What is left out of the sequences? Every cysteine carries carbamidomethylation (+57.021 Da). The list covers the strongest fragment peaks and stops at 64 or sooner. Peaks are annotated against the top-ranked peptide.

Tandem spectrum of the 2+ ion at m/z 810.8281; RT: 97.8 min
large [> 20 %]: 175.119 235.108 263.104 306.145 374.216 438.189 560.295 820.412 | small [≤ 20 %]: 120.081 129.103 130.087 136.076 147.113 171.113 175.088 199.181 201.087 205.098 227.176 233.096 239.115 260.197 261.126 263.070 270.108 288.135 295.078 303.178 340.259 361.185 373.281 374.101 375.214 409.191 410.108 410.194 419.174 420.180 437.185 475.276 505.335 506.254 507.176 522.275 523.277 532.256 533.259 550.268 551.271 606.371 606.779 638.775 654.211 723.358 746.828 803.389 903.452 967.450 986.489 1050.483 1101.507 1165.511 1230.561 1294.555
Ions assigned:
120.08	F immonium
136.08	Y immonium
175.12	y1
235.11	a2
261.13	internal PY
263.07	internal DM[Oxidation]
263.10	b2
295.08	internal M[Oxidation]M[Oxidation]
303.18	y2
374.22	y3
410.11	internal DM[Oxidation]M[Oxidation]
507.18	b4
560.30	y4
654.21	b5
723.36	y5
803.39	y6-17
820.41	y6
903.45	y7-64
967.45	y7
1050.48	y8-64
1165.51	y9-64
1294.56	y10-64
Top candidate: DFEDM[Oxidation]M[Oxidation]PYWAQR (99%)
Modifications: oxidation on M5 and oxidation on M6; Elemental formula: C71H97N17O23S2; Calculated mass: 1619.6385 Da; Mass error: +2.0 ppm; Share of listed intensity explained: 52%; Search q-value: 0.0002; Protein match: Stress-induced protein 1 (sip-1, Q20363); Protein positions: 17-28; Organism: Caenorhabditis elegans; Precursor neutral mass: 1619.642 Da

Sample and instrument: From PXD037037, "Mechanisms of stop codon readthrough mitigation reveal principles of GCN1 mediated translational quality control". Organisms in this study: Caenorhabditis elegans and Homo sapiens. Digestion of the proteins employed trypsin. The instrument in this experiment was Q Exactive HF; ions were fragmented by HCD.